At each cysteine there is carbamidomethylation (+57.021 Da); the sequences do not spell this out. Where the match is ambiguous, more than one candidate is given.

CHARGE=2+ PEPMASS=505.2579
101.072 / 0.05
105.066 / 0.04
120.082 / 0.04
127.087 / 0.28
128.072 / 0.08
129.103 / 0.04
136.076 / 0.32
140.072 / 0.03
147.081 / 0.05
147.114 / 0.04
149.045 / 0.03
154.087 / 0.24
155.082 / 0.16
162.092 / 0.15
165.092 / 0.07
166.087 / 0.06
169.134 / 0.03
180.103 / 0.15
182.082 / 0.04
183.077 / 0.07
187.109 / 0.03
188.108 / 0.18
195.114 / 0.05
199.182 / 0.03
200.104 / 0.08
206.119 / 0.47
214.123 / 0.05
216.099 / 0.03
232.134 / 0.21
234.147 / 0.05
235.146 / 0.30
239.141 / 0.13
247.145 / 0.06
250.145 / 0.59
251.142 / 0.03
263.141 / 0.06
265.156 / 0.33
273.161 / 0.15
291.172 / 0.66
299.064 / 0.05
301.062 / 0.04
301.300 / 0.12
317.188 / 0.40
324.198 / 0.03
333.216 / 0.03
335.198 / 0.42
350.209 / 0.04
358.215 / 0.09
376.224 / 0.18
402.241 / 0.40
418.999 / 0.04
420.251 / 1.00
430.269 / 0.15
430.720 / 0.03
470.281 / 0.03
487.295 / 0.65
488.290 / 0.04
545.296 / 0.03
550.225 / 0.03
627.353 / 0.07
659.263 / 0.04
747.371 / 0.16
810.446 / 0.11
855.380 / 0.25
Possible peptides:
1. YVAMDPVSK	0.90
Molecular formula: C45H72N10O14S
Theoretical neutral mass: 1008.4950 Da
Mass error: +6.2 ppm
Intensity explained: 12%
Backbone bonds with an ion: 6 of 8
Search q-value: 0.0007
From protein: Tumor necrosis factor-inducible gene 6 protein (TNFAIP6, P98066)
Protein positions: 244-252
Stretches of unproven order: Y1-V2, A3-M4
Peak identities: 136.076 is immonium Y, 235.146 is a2, 747.371 is y7, 430.269 is y4, 263.141 is b2, 234.147 is y2, 129.103 is y1-H2O, 147.114 is y1, 545.296 is y5, 333.216 is y3

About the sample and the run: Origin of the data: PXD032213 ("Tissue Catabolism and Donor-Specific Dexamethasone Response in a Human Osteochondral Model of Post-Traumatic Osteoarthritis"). Source species: Homo sapiens. The sample: material: explant culture medium; clinical group: normal (Collins grade 0-1); treatment: mechanical injury + TNF-alpha/IL-6/sIL-6R; dose: 60% strain impact; 25 ng/mL TNF-alpha + 50 ng/mL IL-6 + 250 ng/mL sIL-6R; time: pooled medium days 3-21; medium: low-glucose phenol red-free DMEM. Enzymatic digestion was performed using trypsin. Instrument and fragmentation method: Q Exactive HF-X, HCD.